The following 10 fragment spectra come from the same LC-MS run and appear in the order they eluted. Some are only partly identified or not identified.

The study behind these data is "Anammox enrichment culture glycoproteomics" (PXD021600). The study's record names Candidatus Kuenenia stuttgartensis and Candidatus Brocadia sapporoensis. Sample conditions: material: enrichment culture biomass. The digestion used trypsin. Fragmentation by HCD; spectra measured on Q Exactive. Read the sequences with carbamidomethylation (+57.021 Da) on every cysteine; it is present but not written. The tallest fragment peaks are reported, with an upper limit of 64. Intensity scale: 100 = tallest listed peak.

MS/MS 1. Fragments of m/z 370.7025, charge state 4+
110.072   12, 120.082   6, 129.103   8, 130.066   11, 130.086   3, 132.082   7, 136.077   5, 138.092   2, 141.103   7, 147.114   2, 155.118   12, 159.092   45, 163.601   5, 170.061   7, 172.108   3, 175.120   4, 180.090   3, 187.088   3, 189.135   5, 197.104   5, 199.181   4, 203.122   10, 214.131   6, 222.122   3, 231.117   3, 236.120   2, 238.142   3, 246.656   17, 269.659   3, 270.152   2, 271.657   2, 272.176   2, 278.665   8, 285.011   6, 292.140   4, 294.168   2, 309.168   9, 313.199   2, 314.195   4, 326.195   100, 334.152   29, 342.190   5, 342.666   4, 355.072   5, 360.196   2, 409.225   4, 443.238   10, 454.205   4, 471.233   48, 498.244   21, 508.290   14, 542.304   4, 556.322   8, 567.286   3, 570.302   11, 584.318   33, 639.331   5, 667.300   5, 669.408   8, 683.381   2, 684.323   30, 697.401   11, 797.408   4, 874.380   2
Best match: VGRQEIIWGDHR(+14.02) [90%]
Chemical formula: C65H102N22O18
Calculated monoisotopic mass: 1478.7742 Da
Error: +4.5 ppm
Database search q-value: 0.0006
Order not shown by the fragments: V1-R3, Q4-E5, G9-D10
Fragment ions: 110.072 H immonium, 129.103 a2, 159.092 W immonium, 163.601 y2++, 172.108 y1-NH3, 189.135 y1, 214.131 int. GR, 309.168 y2-NH3, 313.199 b3, 326.195 y2, 334.152 y5-NH3++, 342.190 int. GRQ, 342.666 y5++, 471.233 int. GRQE, 498.244 y4, 542.304 a5, 570.302 b5, 667.300 y5-NH3, 683.381 b6, 684.323 y5, 797.408 y6

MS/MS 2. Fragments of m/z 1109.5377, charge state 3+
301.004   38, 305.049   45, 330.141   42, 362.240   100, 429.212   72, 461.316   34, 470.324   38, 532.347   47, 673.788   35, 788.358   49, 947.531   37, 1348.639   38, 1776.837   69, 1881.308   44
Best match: IVSQNVSSSASVSNTSPQSNSNSDSNDVAVSKK with an M+2 precursor [50%] / another sequence or form [50%]
Fragment ions: 330.141 int. SQN, 362.240 y3, 429.212 int. VSQN, 461.316 y4, 532.347 y5, 947.531 y9, 1776.837 y17

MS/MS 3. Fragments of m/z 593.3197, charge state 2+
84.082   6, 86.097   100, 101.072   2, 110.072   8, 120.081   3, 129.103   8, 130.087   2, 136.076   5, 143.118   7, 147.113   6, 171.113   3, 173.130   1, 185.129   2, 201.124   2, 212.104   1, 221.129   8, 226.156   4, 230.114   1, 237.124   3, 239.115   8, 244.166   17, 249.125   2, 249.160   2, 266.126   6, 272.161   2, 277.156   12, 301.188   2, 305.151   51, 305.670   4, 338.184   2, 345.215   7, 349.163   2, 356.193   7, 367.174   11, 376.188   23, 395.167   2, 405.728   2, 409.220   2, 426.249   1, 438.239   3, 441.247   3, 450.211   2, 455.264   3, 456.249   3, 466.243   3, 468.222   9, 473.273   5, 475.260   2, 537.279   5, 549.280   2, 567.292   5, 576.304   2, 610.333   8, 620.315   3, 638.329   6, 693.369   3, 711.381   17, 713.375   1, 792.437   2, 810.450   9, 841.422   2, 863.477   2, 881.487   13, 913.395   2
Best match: (+27.99)-YIAVTHQTPK [85%] / another sequence or form [15%]
Chemical formula: C54H84N14O16
Calculated monoisotopic mass: 1184.6190 Da
Error: +5.0 ppm
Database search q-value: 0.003
Order not shown by the fragments: Y1-I2
Fragment ions: 84.082 K-NH3 immonium, 86.097 L/I immonium, 101.072 Q immonium, 110.072 H immonium, 129.103 y1-H2O, 130.087 y1-NH3, 136.076 Y immonium, 143.118 int. AV-CO, 147.113 y1, 171.113 int. AV, 173.130 int. VT-CO, 185.129 int. IA, 201.124 int. VT, 212.104 int. QT-H2O, 226.156 y2-H2O, 230.114 int. QT, 239.115 int. TH, 244.166 y2, 266.126 int. HQ, 272.161 int. AVT, 277.156 a2, 305.151 b2, 305.670 y5++, 338.184 int. VTH, 345.215 y3, 349.163 int. THQ-H2O, 356.193 y6++, 367.174 int. THQ, 376.188 b3, 405.728 y7++, 409.220 int. AVTH, 441.247 y8++, 455.264 y4-H2O, 456.249 y4-NH3, 466.243 int. VTHQ, 468.222 int. THQT, 473.273 y4, 475.260 b4, 576.304 b5, 610.333 y5, 693.369 y6-H2O, 711.381 y6, 792.437 y7-H2O, 810.450 y7, 841.422 b7, 863.477 y8-H2O, 881.487 y8

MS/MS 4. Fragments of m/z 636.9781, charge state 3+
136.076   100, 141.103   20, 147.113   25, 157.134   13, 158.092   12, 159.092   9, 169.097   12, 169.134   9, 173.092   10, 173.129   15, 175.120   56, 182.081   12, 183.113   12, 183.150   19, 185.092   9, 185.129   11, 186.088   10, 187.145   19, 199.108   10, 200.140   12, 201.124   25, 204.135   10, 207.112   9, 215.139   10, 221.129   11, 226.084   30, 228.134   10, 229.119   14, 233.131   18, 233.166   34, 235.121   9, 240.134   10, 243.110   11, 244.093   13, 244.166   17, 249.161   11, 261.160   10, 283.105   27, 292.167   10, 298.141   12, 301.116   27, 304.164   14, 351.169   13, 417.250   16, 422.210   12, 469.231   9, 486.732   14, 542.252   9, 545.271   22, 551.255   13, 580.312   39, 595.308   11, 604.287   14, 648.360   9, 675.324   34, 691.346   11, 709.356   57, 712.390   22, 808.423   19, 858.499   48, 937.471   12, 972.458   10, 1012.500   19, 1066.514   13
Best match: LDTHHAPAEEVEYIER [99%]
Chemical formula: C83H125N23O29
Calculated monoisotopic mass: 1907.9014 Da
Error: +5.8 ppm
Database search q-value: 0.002
Order not shown by the fragments: L1-D2, T3-H5, P7-A8
Fragment ions: 136.076 Y immonium, 141.103 int. AP-CO, 158.092 y1-NH3, 169.097 int. AP, 175.120 y1, 201.124 a2, 229.119 b2, 240.134 int. APA, 298.141 int. PAE, 304.164 y2, 417.250 y3, 422.210 b8++, 469.231 y7++, 486.732 b9++, 542.252 b10-H2O++, 551.255 b10++, 580.312 y4, 604.287 b5, 675.324 b6, 691.346 y5-H2O, 709.356 y5, 808.423 y6, 937.471 y7, 972.458 b9, 1066.514 y8

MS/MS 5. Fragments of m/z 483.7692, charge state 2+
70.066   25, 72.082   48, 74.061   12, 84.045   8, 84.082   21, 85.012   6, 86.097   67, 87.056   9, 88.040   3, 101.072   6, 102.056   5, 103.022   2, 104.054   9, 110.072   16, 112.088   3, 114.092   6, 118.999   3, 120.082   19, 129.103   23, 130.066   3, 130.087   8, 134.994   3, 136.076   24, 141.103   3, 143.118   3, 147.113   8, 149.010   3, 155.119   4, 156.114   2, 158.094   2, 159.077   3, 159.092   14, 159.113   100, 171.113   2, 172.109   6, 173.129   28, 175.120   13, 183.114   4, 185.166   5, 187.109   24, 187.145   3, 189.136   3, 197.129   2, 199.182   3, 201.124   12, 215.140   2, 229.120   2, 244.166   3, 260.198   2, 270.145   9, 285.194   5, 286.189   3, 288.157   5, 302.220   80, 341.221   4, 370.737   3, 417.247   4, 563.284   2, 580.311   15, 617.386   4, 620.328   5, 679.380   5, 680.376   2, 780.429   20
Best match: SVTVYDIR(+14.02) [80%] / another sequence or form [20%]
Fragment ions: 72.082 V immonium, 74.061 T immonium, 86.097 L/I immonium, 88.040 D immonium, 136.076 Y immonium, 159.113 a2, 172.109 y1-NH3, 173.129 int. VT-CO, 183.114 int. VT-H2O, 187.109 b2, 189.136 y1, 201.124 int. VT, 229.120 int. DI, 270.145 b3-H2O, 285.194 y2-NH3, 288.157 b3, 302.220 y2, 417.247 y3, 563.284 y4-NH3, 580.311 y4, 679.380 y5, 780.429 y6

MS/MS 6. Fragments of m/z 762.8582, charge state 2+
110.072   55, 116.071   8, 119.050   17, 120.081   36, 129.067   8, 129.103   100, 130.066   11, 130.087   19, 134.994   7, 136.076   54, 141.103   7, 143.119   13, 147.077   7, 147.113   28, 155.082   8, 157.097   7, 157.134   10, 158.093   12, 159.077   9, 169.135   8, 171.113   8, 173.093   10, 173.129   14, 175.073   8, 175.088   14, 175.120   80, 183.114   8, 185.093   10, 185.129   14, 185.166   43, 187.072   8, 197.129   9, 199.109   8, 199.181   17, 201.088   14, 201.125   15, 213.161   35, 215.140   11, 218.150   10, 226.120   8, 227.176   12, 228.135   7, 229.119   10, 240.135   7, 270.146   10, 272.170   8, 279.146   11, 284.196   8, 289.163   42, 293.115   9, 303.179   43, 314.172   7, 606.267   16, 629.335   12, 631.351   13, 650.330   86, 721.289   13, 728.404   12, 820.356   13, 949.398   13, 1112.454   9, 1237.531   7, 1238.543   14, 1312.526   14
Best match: VLAEYEVDMGDQR [99%]
Chemical formula: C64H101N17O24S
Calculated monoisotopic mass: 1523.6926 Da
Error: +6.1 ppm
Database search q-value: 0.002
Taxon: Kuenenia stuttgartiensis
Order not shown by the fragments: V1-L2, M9-D11
Fragment ions: 136.076 Y immonium, 158.093 y1-NH3, 175.120 y1, 185.166 a2, 213.161 b2, 284.196 b3, 303.179 y2, 314.172 int. LAE, 606.267 y5, 721.289 y6, 820.356 y7, 949.398 y8, 1112.454 y9, 1312.526 y11

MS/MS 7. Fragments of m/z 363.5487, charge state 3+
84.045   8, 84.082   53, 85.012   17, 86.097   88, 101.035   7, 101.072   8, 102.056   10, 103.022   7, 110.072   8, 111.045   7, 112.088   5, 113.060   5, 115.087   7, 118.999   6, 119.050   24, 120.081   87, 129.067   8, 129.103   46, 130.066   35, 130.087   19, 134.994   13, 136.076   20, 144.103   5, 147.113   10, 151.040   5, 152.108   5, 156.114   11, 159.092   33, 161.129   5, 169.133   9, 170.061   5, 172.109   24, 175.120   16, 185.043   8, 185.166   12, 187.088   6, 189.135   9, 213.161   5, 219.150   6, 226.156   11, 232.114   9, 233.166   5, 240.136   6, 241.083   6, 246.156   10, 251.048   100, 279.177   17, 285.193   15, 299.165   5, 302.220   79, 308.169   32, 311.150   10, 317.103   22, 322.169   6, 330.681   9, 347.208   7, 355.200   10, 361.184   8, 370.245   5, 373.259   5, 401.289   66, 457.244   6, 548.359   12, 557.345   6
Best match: PKEWFVLR(+14.02) [90%]
Chemical formula: C54H81N13O11
Calculated monoisotopic mass: 1087.6179 Da
Error: +5.9 ppm
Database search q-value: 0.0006
Taxon: Kuenenia stuttgartiensis
Order not shown by the fragments: P1-K2
Fragment ions: 84.045 E-H2O immonium, 84.082 K-NH3 immonium, 86.097 L/I immonium, 102.056 E immonium, 120.081 F immonium, 159.092 W immonium, 172.109 y1-NH3, 189.135 y1, 226.156 b2, 285.193 y2-NH3, 302.220 y2, 355.200 b3, 401.289 y3, 548.359 y4

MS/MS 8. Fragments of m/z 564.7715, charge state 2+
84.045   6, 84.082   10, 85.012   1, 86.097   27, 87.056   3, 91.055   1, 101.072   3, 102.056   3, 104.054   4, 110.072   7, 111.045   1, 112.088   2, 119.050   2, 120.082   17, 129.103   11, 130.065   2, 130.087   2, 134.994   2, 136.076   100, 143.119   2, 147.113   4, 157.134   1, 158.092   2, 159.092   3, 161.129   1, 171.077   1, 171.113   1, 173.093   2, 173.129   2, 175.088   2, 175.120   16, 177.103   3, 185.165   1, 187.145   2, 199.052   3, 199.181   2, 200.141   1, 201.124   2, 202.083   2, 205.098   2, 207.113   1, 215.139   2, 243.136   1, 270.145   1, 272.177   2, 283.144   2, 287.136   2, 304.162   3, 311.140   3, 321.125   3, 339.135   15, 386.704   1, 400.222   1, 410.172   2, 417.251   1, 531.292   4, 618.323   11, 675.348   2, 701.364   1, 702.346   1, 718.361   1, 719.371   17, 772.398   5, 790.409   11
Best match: (+27.99)-FYATSNLER [80%] / another sequence or form [20%]
Fragment ions: 84.045 E-H2O immonium, 86.097 L/I immonium, 87.056 N immonium, 102.056 E immonium, 112.088 R-NH3 immonium, 120.082 F immonium, 136.076 Y immonium, 158.092 y1-NH3, 173.093 int. AT, 175.120 y1, 202.083 int. SN, 215.139 int. LE-CO, 243.136 int. LE, 287.136 y2-NH3, 304.162 y2, 311.140 a2, 321.125 b2-H2O, 339.135 b2, 386.704 y7-H2O++, 400.222 y3-NH3, 410.172 b3, 417.251 y3, 531.292 y4, 618.323 y5, 701.364 y6-H2O, 702.346 y6-NH3, 719.371 y6, 772.398 y7-H2O, 790.409 y7

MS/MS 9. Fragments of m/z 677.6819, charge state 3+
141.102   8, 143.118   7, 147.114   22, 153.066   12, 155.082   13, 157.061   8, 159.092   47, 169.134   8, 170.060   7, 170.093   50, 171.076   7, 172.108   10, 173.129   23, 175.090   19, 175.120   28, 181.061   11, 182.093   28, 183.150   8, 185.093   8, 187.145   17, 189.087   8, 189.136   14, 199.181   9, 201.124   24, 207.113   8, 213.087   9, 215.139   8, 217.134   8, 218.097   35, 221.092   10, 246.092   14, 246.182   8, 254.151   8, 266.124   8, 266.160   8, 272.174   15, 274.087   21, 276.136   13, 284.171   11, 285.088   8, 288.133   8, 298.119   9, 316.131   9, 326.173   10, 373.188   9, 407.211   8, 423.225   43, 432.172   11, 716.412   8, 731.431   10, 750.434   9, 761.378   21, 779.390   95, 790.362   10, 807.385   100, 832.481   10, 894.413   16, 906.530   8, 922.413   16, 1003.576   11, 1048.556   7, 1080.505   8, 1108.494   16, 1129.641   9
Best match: EWMPPLDISETGETVVVK with an M+1 precursor [85%] / another sequence or form [15%]
Chemical formula: C91H144N20O30S
Calculated monoisotopic mass: 2029.0078 Da
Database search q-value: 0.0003
Taxon: Kuenenia stuttgartiensis
Order not shown by the fragments: E1-W2, M3-I8, S9-E10, G12-V15
Fragment ions: 147.114 y1, 159.092 W immonium, 173.129 y3++, 246.182 y2, 288.133 a2, 298.119 b2-H2O, 316.131 b2, 731.431 y7, 832.481 y8, 1048.556 y10

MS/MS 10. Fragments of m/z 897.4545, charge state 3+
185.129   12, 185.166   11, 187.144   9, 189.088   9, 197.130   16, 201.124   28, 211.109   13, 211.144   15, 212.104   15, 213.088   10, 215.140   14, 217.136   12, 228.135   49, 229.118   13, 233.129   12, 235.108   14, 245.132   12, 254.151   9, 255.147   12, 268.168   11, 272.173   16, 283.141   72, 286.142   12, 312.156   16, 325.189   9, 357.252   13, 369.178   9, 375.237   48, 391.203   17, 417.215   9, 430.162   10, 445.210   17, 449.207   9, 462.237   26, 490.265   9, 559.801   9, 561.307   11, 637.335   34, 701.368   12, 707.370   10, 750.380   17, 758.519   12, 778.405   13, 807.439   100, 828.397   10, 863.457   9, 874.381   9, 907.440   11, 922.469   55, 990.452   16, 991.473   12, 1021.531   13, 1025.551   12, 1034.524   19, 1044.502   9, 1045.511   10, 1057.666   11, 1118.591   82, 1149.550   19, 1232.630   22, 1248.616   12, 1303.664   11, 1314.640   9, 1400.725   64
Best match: VQYAVDGQEWLPANPVDGIFDSLR with an M+1 precursor [99%]
Chemical formula: C122H181N31O38
Calculated monoisotopic mass: 2688.3184 Da
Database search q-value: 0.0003
Order not shown by the fragments: V1-Q2, D6-E9, W10-L11, G18-I19, S22-R24
Fragment ions: 197.130 int. PV, 201.124 int. SL, 211.109 b2-NH3, 211.144 int. LP, 212.104 int. NP, 228.135 b2, 235.108 int. YA, 283.141 int. PAN, 286.142 int. AVD, 312.156 int. PVD, 369.178 int. PVDG, 375.237 y3, 391.203 b3, 430.162 int. DGQE, 445.210 b4-NH3, 449.207 int. YAVD, 462.237 b4, 490.265 y4, 559.801 y10++, 561.307 b5, 637.335 y5, 807.439 y7, 922.469 y8, 990.452 b9, 1021.531 y9, 1118.591 y10, 1232.630 y11, 1303.664 y12, 1400.725 y13